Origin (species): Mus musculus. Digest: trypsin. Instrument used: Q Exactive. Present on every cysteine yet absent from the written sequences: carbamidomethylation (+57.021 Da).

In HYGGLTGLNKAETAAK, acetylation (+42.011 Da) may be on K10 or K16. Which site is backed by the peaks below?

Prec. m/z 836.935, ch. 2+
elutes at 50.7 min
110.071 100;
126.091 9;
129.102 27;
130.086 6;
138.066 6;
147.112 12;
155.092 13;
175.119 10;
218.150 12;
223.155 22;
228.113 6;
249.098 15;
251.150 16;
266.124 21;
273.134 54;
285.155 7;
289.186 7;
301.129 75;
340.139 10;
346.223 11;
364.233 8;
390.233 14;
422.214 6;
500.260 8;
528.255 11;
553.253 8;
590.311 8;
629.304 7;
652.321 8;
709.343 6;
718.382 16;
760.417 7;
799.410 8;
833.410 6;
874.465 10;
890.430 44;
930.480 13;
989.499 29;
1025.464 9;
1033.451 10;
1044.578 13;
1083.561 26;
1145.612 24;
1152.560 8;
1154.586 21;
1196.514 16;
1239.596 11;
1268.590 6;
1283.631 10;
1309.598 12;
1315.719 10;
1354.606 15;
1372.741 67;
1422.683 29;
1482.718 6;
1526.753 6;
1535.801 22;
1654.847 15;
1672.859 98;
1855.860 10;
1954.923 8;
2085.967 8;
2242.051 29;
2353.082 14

Modification site K10, peptide HYGGLTGLNK(ac)AETAAK. Take y(4) at 390.233, b(10) at 1083.561 and b(11) at 1154.586: this evidence fits K10 and not K16.

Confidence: 0.99
Fragment matches:
| m/z | ion |
|---|---|
| 110.071 | immonium H |
| 126.091 | immonium K(ac)-NH3 |
| 129.102 | y(1)-H2O |
| 130.086 | y(1)-NH3 |
| 147.112 | y(1) |
| 218.150 | y(2) |
| 273.134 | a(2) |
| 285.155 | internal NK(ac) |
| 289.186 | y(3) |
| 301.129 | b(2) |
| 340.139 | b(3)-H2O |
| 390.233 | y(4) |
| 500.260 | a(5) |
| 528.255 | b(5) |
| 590.311 | y(6) |
| 629.304 | b(6) |
| 760.417 | y(7) |
| 799.410 | b(8) |
| 874.465 | y(8) |
| 1083.561 | b(10) |
| 1145.612 | y(11) |
| 1154.586 | b(11) |
| 1283.631 | b(12) |
| 1315.719 | y(13) |
| 1372.741 | y(14) |
| 1526.753 | b(15) |
| 1535.801 | y(15) |
| 1672.859 | precursor |